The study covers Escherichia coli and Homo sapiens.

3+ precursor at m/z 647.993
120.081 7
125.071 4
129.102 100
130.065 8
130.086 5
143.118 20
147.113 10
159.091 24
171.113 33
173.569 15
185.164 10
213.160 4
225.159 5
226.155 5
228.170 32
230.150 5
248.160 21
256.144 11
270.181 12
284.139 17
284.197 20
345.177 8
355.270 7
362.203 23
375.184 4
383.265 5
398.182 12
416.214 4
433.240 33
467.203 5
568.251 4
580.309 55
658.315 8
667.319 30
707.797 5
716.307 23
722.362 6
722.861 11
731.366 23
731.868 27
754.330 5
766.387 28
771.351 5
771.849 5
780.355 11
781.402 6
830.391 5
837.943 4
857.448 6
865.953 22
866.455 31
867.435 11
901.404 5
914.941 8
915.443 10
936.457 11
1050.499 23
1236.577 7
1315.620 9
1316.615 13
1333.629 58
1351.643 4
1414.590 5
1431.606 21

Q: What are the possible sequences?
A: LGIVKPWNS[+79.9663]TWFANTK (prob. 98%)

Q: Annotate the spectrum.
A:
120.08	immonium F
129.10	y1-H2O
130.09	y1-NH3
143.12	a2
147.11	y1
159.09	immonium W
171.11	b2
185.16	internal IV-CO
213.16	internal IV
226.16	internal KP
228.17	internal VK
230.15	y2-H2O
248.16	y2
256.14	internal PW-CO
270.18	internal GIV
284.14	internal PW
284.20	b3
345.18	y3-NH3
355.27	a4
362.20	y3
375.18	y6-NH3^2
383.27	b4
398.18	internal PWN
416.21	y4-NH3
433.24	y4
580.31	y5
667.32	y11-H3PO4^2
707.80	y11-NH3^2
716.31	y11^2
731.37	y12-H3PO4^2
731.87	y12-H3PO4^2 iso1
766.39	y6
771.35	y12-H2O^2
771.85	y12-NH3^2
780.36	y12^2
865.95	y15-H3PO4^2
866.46	y15-H3PO4^2 iso1
867.44	y7
914.94	y15^2
915.44	y15^2 iso1
936.46	y8-H3PO4
1050.50	y9-H3PO4
1236.58	y10-H3PO4
1333.63	y11-H3PO4
1414.59	y11-NH3
1431.61	y11

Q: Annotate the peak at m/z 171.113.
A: For m/z 171.113, the assignment is b2: the first 2 residues (LG), charge 1+.